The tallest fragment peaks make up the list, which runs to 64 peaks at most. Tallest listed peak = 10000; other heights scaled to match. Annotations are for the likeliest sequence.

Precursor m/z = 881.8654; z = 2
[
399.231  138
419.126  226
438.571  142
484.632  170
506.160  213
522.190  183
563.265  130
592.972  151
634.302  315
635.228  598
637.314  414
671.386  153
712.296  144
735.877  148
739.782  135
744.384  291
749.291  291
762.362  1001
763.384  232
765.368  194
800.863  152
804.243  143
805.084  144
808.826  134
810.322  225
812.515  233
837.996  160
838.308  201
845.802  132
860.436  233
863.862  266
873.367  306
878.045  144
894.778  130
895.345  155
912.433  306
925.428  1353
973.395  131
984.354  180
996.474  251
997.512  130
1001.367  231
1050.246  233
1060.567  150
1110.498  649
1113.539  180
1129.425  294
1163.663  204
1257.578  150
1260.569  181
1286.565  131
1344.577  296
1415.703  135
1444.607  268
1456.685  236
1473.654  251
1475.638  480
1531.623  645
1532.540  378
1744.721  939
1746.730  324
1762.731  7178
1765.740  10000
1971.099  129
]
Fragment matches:
| m/z | ion |
|---|---|
| 563.265 | y4 |
| 634.302 | y5 +A |
| 762.362 | y6 +Q |
| 925.428 | y7 +Y |
| 996.474 | y8 +A |
| 1110.498 | y9 +N |
| 1257.578 | y10 +F |
| 1473.654 | y12 +Q[+0.9840]S |
| 419.126 | b3 +C[+57.0215]EQ[+0.9840] |
| 506.160 | b4 +S |
| 838.308 | b7 +FNA |
| 1001.367 | b8 +Y |
| 1129.425 | b9 +Q |
| 984.354 | b8-NH3 |
| 1762.731 | precursor |
Suggested sequence: C[+57.0215]EQ[+0.9840]SFNAYQAC[+57.0215]LDR (99%)
Modified residues: carbamidomethylation on C1, deamidation on Q3 and carbamidomethylation on C11; Monoisotopic mass: 1761.7087 Da; Error: +4.3 ppm; Cleavages seen: 9 of 13; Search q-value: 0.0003; Measured neutral mass: 1761.716 Da

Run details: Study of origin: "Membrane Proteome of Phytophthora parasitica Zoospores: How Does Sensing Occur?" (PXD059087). Sample: Phytophthora nicotianae. Experimental condition: material: zoospore flagella membrane fraction; time: zoospore stage; medium: V8 liquid medium, then 2% water agar for 7 days, zoospores released in water; extract: membrane-enriched (Mem-PER), SDS-PAGE gel band in-gel tryptic digest. For digestion, trypsin was used. What were the spectra measured on? timsTOF Pro.